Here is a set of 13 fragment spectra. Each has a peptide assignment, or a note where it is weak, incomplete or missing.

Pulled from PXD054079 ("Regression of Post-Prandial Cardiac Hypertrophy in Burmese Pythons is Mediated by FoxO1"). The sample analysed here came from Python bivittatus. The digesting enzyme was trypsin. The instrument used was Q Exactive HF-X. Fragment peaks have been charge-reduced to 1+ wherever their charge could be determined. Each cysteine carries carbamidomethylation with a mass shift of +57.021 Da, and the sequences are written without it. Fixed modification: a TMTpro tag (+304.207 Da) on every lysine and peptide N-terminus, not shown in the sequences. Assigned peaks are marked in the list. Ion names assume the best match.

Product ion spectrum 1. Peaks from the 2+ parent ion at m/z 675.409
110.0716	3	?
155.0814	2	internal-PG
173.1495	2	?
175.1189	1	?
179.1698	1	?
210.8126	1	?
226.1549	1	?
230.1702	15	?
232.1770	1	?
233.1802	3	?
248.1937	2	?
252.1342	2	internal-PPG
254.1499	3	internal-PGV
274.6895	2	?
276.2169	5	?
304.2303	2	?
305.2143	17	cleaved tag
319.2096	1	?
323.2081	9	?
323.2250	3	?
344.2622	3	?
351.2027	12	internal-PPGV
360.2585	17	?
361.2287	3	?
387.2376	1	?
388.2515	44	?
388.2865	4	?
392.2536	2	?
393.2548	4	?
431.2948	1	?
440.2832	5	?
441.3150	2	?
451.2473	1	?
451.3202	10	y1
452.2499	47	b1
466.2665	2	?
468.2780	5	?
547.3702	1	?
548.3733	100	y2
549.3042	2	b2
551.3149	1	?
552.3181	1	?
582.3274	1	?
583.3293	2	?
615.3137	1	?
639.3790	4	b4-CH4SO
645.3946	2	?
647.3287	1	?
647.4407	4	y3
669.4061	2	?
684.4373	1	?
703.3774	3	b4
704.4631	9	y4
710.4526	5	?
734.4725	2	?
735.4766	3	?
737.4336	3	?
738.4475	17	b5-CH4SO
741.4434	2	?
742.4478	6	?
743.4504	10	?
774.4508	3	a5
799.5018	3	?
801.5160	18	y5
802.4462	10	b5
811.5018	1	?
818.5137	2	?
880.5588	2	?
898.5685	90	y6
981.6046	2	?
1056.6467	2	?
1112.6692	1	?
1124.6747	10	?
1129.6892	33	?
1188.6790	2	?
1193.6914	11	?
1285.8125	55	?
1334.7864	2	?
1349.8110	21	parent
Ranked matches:
1. M[Oxidation]PPGVPK (confidence 0.95)

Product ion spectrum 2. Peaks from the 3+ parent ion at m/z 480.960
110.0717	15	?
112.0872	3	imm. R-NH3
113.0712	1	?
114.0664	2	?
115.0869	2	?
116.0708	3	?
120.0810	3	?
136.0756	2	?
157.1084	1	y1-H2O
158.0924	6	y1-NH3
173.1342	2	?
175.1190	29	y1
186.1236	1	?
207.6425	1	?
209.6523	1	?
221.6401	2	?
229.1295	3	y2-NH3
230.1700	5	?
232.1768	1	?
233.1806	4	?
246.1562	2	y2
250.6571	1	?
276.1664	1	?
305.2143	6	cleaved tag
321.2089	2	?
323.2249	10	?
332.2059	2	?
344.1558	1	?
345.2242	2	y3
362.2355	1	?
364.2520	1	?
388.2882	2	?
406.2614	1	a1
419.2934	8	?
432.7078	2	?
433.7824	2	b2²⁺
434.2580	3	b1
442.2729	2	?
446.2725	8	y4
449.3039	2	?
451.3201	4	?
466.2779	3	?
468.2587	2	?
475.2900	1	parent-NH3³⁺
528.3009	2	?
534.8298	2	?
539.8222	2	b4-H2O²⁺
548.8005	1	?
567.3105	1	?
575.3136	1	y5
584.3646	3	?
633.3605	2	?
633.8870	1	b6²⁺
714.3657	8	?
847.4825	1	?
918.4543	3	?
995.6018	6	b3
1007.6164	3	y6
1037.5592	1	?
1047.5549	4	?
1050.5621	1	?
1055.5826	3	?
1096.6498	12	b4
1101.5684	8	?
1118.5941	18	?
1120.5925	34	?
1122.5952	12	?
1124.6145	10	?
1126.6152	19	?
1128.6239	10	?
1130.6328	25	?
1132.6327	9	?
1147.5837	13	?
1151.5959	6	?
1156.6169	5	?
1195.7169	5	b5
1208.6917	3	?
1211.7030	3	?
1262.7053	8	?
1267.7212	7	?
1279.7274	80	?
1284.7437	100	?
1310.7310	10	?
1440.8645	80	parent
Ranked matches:
1. EKETVAR (confidence 0.90)

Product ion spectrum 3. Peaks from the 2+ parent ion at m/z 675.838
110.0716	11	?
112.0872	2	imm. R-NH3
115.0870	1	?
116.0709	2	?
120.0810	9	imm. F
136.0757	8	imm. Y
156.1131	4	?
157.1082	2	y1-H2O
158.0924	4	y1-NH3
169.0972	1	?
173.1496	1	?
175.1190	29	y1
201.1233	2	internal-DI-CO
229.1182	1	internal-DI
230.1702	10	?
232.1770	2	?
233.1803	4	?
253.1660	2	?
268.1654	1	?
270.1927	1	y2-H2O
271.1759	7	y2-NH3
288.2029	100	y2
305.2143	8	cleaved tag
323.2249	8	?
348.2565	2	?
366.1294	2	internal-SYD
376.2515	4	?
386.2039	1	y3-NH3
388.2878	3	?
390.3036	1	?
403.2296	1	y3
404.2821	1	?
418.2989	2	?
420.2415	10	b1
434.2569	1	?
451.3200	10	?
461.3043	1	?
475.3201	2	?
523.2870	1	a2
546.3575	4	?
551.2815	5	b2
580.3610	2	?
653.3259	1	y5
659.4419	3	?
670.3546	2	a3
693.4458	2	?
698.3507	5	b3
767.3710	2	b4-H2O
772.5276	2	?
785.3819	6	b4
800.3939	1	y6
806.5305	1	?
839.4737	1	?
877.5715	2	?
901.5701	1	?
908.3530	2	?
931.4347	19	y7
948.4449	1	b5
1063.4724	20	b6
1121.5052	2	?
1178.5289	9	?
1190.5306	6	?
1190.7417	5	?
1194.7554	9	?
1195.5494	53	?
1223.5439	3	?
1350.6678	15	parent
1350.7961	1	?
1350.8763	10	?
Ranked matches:
1. DMFSYDIR (confidence 0.95)

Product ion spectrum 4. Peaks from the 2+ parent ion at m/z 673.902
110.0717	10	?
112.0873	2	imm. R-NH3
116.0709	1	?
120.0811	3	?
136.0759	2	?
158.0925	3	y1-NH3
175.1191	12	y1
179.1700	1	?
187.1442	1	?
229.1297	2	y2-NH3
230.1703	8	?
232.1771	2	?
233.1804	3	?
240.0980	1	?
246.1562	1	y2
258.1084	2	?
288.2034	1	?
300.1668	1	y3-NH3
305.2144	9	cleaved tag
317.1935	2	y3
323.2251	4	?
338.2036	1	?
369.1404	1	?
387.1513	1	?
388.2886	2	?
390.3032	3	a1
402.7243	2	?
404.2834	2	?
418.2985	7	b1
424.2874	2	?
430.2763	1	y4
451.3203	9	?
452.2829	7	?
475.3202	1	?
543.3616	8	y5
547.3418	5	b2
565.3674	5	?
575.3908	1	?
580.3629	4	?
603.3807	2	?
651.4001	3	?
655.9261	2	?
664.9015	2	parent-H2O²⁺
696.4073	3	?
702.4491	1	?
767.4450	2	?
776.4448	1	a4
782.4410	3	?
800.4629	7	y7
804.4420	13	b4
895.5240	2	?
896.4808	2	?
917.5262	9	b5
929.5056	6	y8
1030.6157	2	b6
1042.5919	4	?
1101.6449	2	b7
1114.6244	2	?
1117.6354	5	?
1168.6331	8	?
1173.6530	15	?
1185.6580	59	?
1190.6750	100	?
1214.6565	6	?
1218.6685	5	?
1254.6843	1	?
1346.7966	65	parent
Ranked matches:
1. IEQELLAAR (confidence 0.98)

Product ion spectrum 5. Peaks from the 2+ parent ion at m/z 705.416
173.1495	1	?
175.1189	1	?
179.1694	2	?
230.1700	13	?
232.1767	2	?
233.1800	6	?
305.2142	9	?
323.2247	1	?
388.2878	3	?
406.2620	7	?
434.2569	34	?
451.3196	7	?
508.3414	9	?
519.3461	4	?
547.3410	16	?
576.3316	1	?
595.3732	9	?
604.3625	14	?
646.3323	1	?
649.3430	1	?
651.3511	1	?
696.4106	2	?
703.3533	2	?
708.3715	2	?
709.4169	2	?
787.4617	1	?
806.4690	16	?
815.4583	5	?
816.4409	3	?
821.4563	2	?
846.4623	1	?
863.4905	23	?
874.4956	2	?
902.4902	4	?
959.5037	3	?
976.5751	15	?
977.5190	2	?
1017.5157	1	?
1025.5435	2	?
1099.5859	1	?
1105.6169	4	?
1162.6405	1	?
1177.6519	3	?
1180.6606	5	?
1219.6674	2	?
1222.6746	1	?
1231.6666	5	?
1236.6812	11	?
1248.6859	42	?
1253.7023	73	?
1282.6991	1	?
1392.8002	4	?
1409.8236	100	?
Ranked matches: no reliable match

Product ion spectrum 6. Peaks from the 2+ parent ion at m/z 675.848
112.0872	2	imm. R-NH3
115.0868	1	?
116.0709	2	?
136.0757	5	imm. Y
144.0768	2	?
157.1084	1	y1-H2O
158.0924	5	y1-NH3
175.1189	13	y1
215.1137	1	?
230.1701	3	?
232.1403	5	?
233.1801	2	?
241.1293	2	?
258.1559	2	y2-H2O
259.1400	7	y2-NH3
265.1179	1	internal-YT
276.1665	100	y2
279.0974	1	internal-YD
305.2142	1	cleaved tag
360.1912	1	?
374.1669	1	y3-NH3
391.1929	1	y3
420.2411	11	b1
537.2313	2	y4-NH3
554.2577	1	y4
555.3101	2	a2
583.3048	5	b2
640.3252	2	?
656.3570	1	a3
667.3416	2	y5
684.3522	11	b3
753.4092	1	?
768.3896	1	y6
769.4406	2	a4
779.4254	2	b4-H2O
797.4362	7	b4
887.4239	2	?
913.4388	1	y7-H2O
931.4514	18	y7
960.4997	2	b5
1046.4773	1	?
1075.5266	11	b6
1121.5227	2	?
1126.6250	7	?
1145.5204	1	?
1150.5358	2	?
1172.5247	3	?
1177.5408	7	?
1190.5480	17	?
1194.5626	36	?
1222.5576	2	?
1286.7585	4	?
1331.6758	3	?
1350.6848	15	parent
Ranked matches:
1. DYTIYDTR (confidence 0.99)

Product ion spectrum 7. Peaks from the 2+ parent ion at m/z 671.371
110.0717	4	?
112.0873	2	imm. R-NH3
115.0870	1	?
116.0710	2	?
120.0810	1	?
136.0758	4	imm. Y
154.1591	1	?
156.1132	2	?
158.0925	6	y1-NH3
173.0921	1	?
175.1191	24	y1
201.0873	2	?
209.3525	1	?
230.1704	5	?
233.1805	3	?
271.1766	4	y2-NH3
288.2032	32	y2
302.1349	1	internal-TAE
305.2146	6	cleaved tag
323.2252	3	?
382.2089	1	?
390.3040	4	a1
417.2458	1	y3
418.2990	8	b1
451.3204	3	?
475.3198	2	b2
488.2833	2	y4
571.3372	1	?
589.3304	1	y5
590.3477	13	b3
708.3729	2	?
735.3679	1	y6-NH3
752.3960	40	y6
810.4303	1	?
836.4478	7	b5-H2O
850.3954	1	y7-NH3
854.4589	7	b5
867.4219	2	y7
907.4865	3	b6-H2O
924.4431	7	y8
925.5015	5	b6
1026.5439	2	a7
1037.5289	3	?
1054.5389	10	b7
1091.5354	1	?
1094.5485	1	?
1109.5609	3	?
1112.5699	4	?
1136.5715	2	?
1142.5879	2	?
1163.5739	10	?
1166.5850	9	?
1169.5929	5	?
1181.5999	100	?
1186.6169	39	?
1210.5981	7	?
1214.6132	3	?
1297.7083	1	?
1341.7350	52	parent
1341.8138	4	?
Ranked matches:
1. LGDYTAELR (confidence 0.99)

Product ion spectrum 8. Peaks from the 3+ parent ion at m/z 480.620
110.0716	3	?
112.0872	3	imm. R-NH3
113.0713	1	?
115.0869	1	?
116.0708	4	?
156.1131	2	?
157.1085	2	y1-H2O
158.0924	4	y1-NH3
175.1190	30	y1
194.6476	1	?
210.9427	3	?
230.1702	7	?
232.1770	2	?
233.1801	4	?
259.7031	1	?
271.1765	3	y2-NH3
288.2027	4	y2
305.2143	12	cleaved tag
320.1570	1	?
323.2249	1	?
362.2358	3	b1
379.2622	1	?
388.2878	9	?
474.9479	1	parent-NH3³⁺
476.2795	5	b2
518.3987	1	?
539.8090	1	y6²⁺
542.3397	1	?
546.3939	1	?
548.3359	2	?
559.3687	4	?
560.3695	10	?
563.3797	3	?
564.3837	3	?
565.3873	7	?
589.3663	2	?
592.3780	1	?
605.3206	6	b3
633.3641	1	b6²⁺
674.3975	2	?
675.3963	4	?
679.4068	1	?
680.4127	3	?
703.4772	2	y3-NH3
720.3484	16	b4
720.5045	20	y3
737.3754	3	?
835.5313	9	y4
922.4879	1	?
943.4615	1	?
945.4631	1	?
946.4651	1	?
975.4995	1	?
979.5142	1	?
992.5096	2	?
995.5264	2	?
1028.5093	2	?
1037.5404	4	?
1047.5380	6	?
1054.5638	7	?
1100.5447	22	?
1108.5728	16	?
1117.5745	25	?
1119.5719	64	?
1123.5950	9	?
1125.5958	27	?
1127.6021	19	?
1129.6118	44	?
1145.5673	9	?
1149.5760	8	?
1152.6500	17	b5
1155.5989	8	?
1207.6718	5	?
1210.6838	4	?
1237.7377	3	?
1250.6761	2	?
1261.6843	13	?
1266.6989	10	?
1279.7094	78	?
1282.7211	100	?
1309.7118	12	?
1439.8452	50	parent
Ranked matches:
1. GNEDKIR (confidence 0.90)

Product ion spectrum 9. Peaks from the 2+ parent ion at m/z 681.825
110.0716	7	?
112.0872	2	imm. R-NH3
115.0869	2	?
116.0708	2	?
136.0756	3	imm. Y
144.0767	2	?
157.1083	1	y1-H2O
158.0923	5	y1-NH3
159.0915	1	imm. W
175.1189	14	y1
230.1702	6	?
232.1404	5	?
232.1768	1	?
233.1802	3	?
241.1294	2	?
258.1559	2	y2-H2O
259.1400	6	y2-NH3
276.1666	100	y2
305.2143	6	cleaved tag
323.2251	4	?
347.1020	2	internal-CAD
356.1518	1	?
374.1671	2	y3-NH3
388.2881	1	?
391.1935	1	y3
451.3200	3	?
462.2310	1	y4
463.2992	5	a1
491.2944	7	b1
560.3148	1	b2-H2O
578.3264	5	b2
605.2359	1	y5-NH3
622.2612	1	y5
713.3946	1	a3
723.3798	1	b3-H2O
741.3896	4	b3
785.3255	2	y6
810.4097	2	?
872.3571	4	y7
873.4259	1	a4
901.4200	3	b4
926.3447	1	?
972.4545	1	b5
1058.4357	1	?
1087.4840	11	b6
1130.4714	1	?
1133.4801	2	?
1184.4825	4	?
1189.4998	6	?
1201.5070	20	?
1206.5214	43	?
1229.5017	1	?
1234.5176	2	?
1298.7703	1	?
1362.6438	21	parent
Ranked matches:
1. WSYCADTR (confidence 0.99)

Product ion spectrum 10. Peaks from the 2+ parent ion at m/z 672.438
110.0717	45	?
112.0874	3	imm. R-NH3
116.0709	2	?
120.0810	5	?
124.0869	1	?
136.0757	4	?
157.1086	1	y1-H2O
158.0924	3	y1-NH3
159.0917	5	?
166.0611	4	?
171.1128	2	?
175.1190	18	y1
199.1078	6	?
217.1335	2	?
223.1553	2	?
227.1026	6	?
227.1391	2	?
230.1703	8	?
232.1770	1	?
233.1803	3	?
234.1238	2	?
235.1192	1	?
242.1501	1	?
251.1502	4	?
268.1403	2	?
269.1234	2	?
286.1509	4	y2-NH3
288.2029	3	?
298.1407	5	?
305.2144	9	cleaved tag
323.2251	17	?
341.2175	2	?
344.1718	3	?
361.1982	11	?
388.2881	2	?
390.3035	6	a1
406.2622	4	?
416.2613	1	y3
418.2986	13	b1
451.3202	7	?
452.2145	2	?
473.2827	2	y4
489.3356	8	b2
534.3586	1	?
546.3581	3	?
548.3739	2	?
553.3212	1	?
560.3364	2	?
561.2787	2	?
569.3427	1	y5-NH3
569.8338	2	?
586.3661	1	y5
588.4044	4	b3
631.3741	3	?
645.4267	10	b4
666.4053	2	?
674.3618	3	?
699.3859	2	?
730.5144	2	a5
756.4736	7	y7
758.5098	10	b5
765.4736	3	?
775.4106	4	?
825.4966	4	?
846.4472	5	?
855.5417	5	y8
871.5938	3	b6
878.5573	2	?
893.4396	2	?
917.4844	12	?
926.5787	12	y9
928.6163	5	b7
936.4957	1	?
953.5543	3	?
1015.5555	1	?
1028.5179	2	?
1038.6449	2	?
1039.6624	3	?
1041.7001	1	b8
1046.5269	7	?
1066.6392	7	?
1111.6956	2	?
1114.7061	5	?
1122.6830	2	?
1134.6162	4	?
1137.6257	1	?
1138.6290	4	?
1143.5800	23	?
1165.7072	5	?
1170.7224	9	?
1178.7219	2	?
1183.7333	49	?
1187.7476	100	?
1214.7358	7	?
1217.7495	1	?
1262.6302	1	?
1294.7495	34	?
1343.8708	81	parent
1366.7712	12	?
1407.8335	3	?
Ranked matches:
1. LAVGIIGLQR (confidence 0.98)

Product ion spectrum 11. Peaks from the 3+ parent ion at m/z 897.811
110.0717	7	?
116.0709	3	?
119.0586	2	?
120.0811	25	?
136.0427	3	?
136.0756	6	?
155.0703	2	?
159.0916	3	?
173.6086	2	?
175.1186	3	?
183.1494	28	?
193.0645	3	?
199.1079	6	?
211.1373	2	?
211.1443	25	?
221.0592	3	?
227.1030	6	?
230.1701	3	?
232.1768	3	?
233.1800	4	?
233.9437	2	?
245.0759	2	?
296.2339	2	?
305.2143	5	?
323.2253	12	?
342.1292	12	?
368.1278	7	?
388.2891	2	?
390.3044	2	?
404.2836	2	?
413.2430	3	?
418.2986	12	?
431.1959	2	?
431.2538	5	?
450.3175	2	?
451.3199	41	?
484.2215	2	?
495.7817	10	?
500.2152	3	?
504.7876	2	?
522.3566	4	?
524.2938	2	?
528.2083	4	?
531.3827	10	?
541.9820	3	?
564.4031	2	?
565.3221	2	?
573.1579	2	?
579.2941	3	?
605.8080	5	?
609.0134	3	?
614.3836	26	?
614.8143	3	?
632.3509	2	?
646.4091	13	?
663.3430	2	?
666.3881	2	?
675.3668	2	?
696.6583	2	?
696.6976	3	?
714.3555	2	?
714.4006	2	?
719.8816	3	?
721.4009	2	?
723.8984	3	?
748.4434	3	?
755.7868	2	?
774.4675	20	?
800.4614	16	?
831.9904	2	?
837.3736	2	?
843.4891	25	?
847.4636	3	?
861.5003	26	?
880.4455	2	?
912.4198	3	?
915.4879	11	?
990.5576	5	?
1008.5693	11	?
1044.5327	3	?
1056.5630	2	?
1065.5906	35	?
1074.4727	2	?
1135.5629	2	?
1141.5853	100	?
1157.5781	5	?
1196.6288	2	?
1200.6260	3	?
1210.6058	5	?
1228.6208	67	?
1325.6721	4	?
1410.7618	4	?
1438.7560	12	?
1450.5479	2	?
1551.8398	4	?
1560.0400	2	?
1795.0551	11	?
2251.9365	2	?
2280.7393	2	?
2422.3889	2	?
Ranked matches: unknown

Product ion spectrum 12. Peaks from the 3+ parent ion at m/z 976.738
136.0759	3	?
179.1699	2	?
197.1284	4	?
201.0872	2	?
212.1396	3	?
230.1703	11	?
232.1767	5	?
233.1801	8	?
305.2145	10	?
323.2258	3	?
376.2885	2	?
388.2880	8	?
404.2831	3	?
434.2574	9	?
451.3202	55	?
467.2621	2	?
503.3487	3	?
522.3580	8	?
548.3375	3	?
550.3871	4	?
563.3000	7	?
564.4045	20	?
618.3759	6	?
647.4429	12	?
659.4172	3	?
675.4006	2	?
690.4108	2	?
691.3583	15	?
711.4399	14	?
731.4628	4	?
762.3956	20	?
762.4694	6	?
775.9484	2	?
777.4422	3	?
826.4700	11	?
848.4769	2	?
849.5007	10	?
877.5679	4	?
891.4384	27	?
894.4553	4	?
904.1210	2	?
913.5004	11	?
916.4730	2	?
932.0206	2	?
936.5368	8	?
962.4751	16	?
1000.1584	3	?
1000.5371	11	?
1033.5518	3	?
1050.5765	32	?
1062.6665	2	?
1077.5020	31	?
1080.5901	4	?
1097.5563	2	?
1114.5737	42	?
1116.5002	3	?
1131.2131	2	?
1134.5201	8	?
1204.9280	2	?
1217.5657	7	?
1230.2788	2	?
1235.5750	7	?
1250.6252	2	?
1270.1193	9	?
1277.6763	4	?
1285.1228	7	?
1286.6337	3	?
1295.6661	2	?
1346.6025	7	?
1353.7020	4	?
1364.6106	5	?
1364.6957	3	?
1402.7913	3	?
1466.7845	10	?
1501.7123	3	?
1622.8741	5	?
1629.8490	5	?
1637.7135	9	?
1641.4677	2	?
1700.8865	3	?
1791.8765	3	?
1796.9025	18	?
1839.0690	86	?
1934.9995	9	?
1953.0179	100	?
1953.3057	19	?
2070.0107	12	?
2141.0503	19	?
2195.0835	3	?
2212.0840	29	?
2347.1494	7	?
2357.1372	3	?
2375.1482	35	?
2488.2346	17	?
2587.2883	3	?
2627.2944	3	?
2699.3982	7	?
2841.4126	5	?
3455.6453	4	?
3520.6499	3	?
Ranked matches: none found

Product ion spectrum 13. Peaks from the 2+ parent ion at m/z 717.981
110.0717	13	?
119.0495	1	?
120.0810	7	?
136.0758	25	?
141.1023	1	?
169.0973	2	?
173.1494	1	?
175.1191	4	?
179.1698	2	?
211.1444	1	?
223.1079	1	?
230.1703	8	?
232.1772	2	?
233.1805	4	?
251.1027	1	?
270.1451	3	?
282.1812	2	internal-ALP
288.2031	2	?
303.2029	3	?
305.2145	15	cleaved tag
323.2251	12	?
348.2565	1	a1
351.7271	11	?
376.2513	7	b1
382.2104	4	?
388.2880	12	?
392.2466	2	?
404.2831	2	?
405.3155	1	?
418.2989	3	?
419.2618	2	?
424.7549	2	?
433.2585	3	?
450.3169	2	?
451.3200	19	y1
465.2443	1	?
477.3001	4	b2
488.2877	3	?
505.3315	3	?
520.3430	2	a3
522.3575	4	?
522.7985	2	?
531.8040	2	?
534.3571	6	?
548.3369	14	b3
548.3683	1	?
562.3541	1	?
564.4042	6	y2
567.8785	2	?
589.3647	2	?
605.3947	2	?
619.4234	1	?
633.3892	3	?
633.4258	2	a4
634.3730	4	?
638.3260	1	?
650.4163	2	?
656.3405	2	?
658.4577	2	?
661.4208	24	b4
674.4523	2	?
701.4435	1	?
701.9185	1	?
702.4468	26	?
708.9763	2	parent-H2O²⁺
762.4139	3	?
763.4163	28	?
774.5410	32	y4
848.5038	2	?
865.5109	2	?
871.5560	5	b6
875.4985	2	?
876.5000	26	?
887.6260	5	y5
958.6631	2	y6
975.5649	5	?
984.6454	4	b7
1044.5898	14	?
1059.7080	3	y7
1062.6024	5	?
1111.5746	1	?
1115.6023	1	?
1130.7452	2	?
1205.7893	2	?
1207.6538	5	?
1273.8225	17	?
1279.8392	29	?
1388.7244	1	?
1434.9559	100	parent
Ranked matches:
1. ATALPLLK (confidence 0.90)